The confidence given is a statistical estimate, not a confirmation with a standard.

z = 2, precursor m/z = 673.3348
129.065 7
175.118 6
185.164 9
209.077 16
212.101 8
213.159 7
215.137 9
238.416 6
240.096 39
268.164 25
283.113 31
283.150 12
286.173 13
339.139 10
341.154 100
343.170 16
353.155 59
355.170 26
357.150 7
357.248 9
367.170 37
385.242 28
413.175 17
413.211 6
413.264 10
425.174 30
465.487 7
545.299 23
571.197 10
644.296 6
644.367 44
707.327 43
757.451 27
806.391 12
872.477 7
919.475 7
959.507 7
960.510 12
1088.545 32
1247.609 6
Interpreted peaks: 175.12 y1; 545.30 y4; 644.37 y5; 757.45 y6; 872.48 y7; 959.51 y8; 1088.55 y9; 240.10 b2-H2O; 571.20 b5-H2O
Proposed peptide: EQESDIVELQR
Assignment confidence: 0.99
Mods: none
Formula: C55H92N16O23
Theoretical neutral mass: 1344.6521 Da
Error: +2.2 ppm
Cleavages seen: 7 of 10
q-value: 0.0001
Precursor neutral mass: 1344.655 Da
Residues whose order the peaks leave open: E1-Q2, E8-Q10

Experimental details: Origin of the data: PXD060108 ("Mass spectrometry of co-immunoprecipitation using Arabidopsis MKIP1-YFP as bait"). Derived from Arabidopsis thaliana. Experimental condition: strain: Col-0; extract: anti-YFP co-immunoprecipitate. The proteins had been digested by trypsin. Instrument = Q Exactive. Multiply charged fragments may be listed at their singly charged m/z, since the data were charge-deconvoluted.